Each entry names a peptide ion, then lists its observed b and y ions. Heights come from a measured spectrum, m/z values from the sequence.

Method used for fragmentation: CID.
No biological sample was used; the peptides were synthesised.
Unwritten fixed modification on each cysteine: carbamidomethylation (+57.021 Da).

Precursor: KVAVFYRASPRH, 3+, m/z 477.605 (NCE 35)
651.857 100.0 y11^2
602.323 57.4 y10^2
566.804 9.8 y9^2
567.300 9.8 y5
517.270 6.0 y8^2
638.370 5.8 b11^2
468.277 5.4 b8^2
443.736 2.2 y7^2
156.077 2.1 y1
228.171 1.4 b2
409.231 0.7 y3
398.276 0.7 b4
545.345 0.7 b5
299.208 0.6 b3
496.263 0.6 y4
511.793 0.6 b9^2
354.708 0.6 b6^2
560.319 0.5 b10^2
362.204 0.3 y6^2
708.408 0.3 b6
312.178 0.2 y2
273.176 0.2 b5^2
284.154 0.1 y5^2
935.546 0.1 b8
205.119 0.1 y3^2
1033.533 0.1 y8
723.401 0.1 y6
886.464 0.1 y7
1132.601 0.1 y9
1203.638 0.1 y10

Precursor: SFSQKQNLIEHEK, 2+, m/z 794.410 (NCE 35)
1010.527 100.0 y8
677.360 90.8 y11^2
542.257 77.3 y4
413.214 73.3 y3
882.468 72.9 y7
655.341 70.5 y5
1046.563 59.9 b9
1138.621 58.5 y9
768.425 58.2 y6
750.894 41.4 y12^2
706.352 40.4 b6
1175.605 39.9 b10
1312.664 33.6 b11
656.836 32.1 b11^2
933.479 26.0 b8
820.395 18.7 b7
578.293 16.9 b5
450.198 16.2 b4
633.844 14.1 y10^2
276.155 11.8 y2
1353.712 11.1 y11
1266.680 10.2 y10
235.108 9.3 b2
322.140 8.1 b3
523.785 4.7 b9^2
1441.707 3.7 b12
467.243 3.4 b8^2
588.306 3.1 b10^2
1500.781 0.8 y12

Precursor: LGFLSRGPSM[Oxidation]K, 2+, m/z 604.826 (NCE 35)
778.388 100.0 y7
548.284 86.5 y10^2
519.774 73.5 y9^2
674.398 67.1 b6
318.181 46.4 b3
1062.540 44.6 b10
535.254 40.6 y5
891.472 38.0 y8
915.505 36.5 b9
446.239 31.5 y8^2
691.356 27.7 y6
731.420 25.9 b7
478.233 15.5 y4
518.297 14.4 b5
294.148 12.0 y2
828.473 8.6 b8
431.265 7.9 b4
381.180 6.9 y3
346.181 5.8 y6^2
1038.540 5.5 y9
389.697 5.2 y7^2
1095.562 2.8 y10
458.256 2.2 b9^2
268.131 1.1 y5^2
366.214 1.0 b7^2
171.113 0.9 b2

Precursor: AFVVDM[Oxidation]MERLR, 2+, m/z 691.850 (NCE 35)
656.331 100.0 y10^2
426.215 29.7 y6^2
444.304 12.2 y3
1208.580 9.4 b10
318.181 8.4 b3
939.395 8.3 b8
532.277 8.2 b5
288.203 6.6 y2
851.423 5.9 y6
417.250 5.5 b4
582.797 4.9 y9^2
533.263 3.8 y8^2
219.113 3.3 b2
966.450 3.1 y7
1095.496 3.0 b9
548.252 2.6 b9^2
810.352 1.8 b7
704.387 1.6 y5
573.347 1.5 y4
352.697 1.3 y5^2
1065.518 1.1 y8
1164.586 0.6 y9

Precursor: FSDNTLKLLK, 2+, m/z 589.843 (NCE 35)
1032.572 100.0 b9
516.308 77.4 y9^2
944.578 57.3 y8
472.792 56.4 y8^2
919.488 42.7 b8
373.281 41.8 y3
516.790 41.1 b9^2
829.551 39.5 y7
501.376 29.2 y4
614.460 26.5 y5
1031.609 26.2 y9
415.279 25.9 y7^2
715.508 22.7 y6
260.197 17.0 y2
235.108 16.4 b2
678.309 12.9 b6
806.404 12.7 b7
565.225 9.8 b5
464.178 9.0 b4
350.135 8.6 b3
460.248 4.3 b8^2
358.257 1.3 y6^2
307.734 0.3 y5^2

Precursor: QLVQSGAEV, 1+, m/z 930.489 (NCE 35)
813.410 100.0 b8
590.278 54.4 y6
684.367 36.5 b7
689.346 28.2 y7
556.309 22.8 b5
469.277 17.4 b4
462.219 14.6 y5
341.218 8.4 b3
613.330 7.6 b6
802.430 1.5 y8
375.187 0.9 y4
318.166 0.2 y3

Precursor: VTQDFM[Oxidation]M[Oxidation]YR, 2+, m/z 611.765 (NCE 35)
511.707 100.0 y7^2
562.231 61.6 y8^2
894.348 51.2 y6
1022.407 27.7 y7
779.321 25.6 y5
632.253 23.8 y4
485.218 15.0 y3
338.182 10.7 y2
444.209 8.9 b4
591.277 5.9 b5
201.123 5.0 b2
390.164 4.3 y5^2
1048.411 3.9 b8
738.313 2.9 b6
885.348 2.7 b7
329.182 2.2 b3
175.119 2.0 y1
1123.455 1.4 y8
316.630 1.1 y4^2
447.678 0.6 y6^2

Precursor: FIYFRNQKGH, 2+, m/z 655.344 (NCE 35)
525.267 100.0 y8^2
1097.589 92.4 b8
1154.611 46.9 b9
1049.528 36.3 y8
577.809 30.0 b9^2
213.098 23.9 y2
969.494 22.5 b7
886.464 21.3 y7
581.809 17.8 y9^2
739.396 13.7 y6
583.295 13.5 y5
261.160 10.9 b2
443.736 9.8 y7^2
341.193 9.5 y3
727.393 9.5 b5
841.436 8.0 b6
292.151 7.3 y5^2
424.223 6.1 b3
549.298 4.7 b8^2
469.252 2.3 y4
571.292 1.7 b4
370.202 1.4 y6^2
485.251 1.2 b7^2
421.221 0.7 b6^2
1162.612 0.6 y9
364.200 0.4 b5^2

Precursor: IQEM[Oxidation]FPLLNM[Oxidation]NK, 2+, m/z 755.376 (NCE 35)
845.455 100.0 y7
1268.601 53.4 y10
522.234 48.9 y4
988.517 40.6 b8
635.318 39.0 y5
665.296 35.4 b5
992.523 33.7 y8
875.433 17.5 b7
1139.559 16.9 y9
698.834 13.5 y11^2
518.228 10.8 b4
242.150 8.1 b2
408.191 7.0 y3
371.193 6.6 b3
1102.560 6.1 b9
1249.596 4.8 b10
748.402 4.1 y6
1363.638 3.3 b11
423.231 2.4 y7^2
261.156 2.2 y2
496.765 1.4 y8^2
762.349 0.7 b6
570.283 0.6 y9^2
1396.660 0.2 y11

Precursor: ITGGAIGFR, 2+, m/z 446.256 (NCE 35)
677.373 100.0 y7
389.714 55.4 y8^2
563.330 51.2 y5
379.209 30.6 y3
215.139 30.6 b2
329.182 25.5 b4
492.293 24.4 y4
778.421 23.5 y8
322.187 22.6 y2
570.325 21.1 b7
400.219 15.6 b5
175.119 13.8 y1
513.303 11.8 b6
620.352 7.0 y6
717.393 7.0 b8
339.190 5.7 y7^2
272.160 3.4 b3
282.169 0.9 y5^2